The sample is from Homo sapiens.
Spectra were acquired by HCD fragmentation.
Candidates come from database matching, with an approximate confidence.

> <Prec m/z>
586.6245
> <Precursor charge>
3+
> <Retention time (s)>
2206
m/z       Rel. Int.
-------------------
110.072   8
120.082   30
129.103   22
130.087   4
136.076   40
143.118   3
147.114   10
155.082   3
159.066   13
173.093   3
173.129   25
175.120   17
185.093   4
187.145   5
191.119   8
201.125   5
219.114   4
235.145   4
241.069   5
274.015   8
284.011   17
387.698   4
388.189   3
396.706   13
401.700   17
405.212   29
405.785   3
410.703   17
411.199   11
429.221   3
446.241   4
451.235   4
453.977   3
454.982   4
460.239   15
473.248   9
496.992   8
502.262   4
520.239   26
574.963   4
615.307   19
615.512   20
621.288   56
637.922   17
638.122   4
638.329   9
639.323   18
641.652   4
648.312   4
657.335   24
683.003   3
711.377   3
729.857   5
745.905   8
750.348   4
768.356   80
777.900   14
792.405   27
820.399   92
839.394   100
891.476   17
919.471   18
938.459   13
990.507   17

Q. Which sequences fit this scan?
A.
* NRTTPSYVAFTDTER (almost certain)

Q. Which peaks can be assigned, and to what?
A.
120.082 → imm(F)
136.076 → imm(Y)
175.120 → y_1
185.093 → PS internal
191.119 → AF-CO internal
219.114 → AF internal
388.189 → y_3-NH3
401.700 → b_7-H2O++
405.212 → y_3
410.703 → b_7++
411.199 → y_7-H2O++
451.235 → b_8-H2O++
460.239 → b_8++
473.248 → b_4
520.239 → y_4
621.288 → y_5
639.323 → b_6-H2O
657.335 → b_6
750.348 → y_6-H2O
768.356 → y_6
792.405 → a_7
820.399 → b_7
839.394 → y_7
891.476 → a_8
919.471 → b_8
938.459 → y_8
990.507 → b_9

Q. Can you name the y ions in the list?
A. y1, y3, y4, y5, y6, y7 and y8.

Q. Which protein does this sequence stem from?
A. Heat shock-related 70 kDa protein 2 (HSPA2, P54652), residues 36 to 50; number of other genes with the same peptide: 6.